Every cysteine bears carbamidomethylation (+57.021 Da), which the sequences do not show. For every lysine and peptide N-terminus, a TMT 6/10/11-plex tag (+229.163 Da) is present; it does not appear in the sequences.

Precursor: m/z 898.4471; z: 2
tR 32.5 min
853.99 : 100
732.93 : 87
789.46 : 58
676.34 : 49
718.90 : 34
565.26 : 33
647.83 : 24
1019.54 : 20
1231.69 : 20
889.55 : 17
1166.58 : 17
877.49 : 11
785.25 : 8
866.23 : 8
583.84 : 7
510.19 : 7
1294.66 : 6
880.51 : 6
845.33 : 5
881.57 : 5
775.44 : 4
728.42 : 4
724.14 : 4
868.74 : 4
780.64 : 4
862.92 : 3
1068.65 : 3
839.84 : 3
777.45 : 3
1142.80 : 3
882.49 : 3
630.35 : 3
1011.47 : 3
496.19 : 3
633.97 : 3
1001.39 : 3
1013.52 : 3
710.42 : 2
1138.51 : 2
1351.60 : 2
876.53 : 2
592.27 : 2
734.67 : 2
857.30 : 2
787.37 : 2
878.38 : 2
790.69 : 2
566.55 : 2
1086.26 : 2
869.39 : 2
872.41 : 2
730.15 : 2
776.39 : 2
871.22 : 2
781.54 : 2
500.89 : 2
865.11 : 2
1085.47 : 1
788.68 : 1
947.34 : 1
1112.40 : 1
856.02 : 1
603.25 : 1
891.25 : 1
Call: GYDYGPHFQGILEA
How sure: confident
Modifications: only the fixed ones; Theoretical neutral mass: 1794.8780 Da; Bond coverage: 11 of 13; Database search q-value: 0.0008; Organism: Homo sapiens
Peak assignments: 565.26 is b3+, 630.35 is y6+, 647.83 is b9++, 676.34 is b10++, 710.42 is b4-H2O+, 728.42 is b4+, 732.93 is b11++, 777.45 is y7+, 785.25 is b5+, 789.46 is b12++, 853.99 is b13++, 882.49 is b6+, 889.55 is parent-H2O++, 1011.47 is y9+, 1019.54 is b7+, 1068.65 is y10+, 1166.58 is b8+, 1231.69 is y11+, 1294.66 is b9+, 1351.60 is b10+

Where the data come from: Organism: Homo sapiens. Sample conditions: material: cell line lysate. The proteins had been digested by trypsin. Run on Orbitrap Fusion, fragmented with CID. Fragment masses are of low resolution, good to about 0.5 m/z.